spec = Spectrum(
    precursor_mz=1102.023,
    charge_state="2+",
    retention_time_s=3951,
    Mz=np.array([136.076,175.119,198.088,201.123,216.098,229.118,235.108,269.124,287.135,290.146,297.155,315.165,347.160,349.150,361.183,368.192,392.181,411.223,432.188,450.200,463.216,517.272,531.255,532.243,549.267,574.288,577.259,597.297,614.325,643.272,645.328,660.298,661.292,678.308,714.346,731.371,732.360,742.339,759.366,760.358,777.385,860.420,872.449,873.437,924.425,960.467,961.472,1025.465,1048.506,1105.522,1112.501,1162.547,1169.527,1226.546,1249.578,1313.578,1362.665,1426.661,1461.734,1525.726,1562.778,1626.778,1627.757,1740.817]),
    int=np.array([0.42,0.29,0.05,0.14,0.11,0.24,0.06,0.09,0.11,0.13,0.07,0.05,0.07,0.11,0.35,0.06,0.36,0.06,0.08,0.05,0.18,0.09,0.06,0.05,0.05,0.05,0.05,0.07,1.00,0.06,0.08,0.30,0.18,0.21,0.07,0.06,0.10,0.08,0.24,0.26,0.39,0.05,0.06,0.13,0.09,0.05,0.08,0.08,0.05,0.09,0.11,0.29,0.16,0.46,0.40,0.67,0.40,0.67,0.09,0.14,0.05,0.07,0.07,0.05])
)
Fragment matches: none made
Peptide: no reliable match
Measured neutral mass: 2202.031 Da

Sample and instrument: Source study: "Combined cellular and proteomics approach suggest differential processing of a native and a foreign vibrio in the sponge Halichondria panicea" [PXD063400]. The digestion used trypsin. Fragment spectra were generated by HCD and measured on Q Exactive Plus.